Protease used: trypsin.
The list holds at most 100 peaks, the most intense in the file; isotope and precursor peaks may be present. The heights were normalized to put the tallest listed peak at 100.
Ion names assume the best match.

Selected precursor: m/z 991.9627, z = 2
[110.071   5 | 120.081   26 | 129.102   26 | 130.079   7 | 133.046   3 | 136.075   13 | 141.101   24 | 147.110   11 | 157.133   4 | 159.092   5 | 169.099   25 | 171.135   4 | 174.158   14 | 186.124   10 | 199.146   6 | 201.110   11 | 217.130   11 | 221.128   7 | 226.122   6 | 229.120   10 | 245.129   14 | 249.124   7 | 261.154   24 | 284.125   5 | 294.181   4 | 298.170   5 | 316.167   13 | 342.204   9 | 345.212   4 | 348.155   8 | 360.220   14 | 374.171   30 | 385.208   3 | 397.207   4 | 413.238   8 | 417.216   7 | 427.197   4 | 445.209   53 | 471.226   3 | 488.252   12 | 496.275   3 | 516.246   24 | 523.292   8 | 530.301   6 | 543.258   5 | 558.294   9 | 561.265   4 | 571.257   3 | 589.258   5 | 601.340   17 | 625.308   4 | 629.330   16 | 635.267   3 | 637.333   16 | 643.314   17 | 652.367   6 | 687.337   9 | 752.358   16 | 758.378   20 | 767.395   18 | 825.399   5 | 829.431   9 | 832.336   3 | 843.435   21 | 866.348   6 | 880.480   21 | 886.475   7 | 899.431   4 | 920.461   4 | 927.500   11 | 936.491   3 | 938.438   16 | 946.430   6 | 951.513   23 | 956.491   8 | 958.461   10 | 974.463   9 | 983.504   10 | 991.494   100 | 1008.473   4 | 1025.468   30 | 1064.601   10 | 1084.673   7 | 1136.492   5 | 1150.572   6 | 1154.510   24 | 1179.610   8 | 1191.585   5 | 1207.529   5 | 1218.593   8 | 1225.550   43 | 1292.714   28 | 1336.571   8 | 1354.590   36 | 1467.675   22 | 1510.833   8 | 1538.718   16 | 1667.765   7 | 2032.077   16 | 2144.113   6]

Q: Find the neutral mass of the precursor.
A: Using (m/z − 1.00728) × 2, the mass is 1981.911 Da.

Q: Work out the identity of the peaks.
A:
- 147.110: y(1)
- 261.154: y(2)
- 360.220: y(3)
- 523.292: y(4)
- 637.333: y(5)
- 752.358: y(6)
- 938.438: y(7)
- 1025.468: y(8)
- 1154.510: y(9)
- 1225.550: y(10)
- 1354.590: y(11)
- 1467.675: y(12)
- 1538.718: y(13)
- 1667.765: y(14)
- 169.099: b(2)
- 316.167: b(3)
- 445.209: b(4)
- 516.246: b(5)
- 629.330: b(6)
- 758.378: b(7)
- 958.461: b(9)
- 129.102: y(1)-H2O
- 1136.492: y(9)-H2O
- 1207.529: y(10)-H2O
- 1336.571: y(11)-H2O
- 427.197: b(4)-H2O
- 141.101: a(2)
- 417.216: a(4)
- 488.252: a(5)
- 245.129: int. PF
- 348.155: int. FEA
- 374.171: int. PFE
- 385.208: int. ALEA
- 558.294: int. PFEAL
- 687.337: int. PFEALE
- 120.081: imm. F
- 136.075: imm. Y
- 159.092: imm. W

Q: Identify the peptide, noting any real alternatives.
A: APFEALEAESWDNYVNK (very high)

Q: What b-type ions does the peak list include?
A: b2, b3, b4, b5, b6, b7 and b9.